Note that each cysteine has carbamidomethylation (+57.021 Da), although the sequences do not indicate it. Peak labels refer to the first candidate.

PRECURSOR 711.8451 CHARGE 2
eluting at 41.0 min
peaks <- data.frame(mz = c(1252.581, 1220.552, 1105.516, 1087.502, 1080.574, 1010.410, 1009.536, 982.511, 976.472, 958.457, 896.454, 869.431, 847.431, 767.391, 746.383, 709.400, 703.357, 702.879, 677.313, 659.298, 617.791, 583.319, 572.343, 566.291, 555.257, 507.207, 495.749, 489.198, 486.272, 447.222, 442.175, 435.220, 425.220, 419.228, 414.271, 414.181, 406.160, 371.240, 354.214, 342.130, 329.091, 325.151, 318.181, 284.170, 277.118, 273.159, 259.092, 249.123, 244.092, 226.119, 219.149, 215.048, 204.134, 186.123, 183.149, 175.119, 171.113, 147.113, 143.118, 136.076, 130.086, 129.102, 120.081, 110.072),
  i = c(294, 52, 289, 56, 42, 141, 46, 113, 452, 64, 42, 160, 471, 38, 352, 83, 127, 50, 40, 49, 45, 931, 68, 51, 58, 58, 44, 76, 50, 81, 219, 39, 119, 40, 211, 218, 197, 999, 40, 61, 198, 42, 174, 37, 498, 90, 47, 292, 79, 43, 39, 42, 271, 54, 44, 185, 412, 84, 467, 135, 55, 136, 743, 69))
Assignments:
175.119  y1 +R
371.240  y3 +PV
486.272  y4 +D
583.319  y5 +P
746.383  y6 +Y
847.431  y7 +T
976.472  y8 +E
1105.516  y9 +E
1252.581  y10 +F
171.113  b2 +AV
318.181  b3 +F
447.222  b4 +E
677.313  b6 +ET
354.214  y3-NH3
566.291  y5-NH3
958.457  y8-H2O
1087.502  y9-H2O
617.791  y10-H2O^2+
659.298  b6-H2O
143.118  a2
419.228  a4
249.123  int. FE-CO
259.092  int. EE
277.118  int. FE
406.160  int. FEE
507.207  int. FEET
120.081  Imm-F
136.076  Imm-Y
Rank 1: AVFEETYPDPVR [90%]
Chemical formula: C65H95N15O21
Calculated monoisotopic mass: 1421.6827 Da
Precursor error: -5.0 ppm
Explained intensity: 70%
Source protein: Alanine--tRNA ligase (PSYICH_LOCUS14923, A0A9P0DFT0)
Organism: Psylliodes chrysocephalus
Observed mass: 1421.676 Da

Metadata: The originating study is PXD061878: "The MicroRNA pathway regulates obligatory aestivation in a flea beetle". The sample analysed here came from Psylliodes chrysocephalus. Proteolysis: trypsin. The mass spectrometer used was Q Exactive, with HCD as the fragmentation method.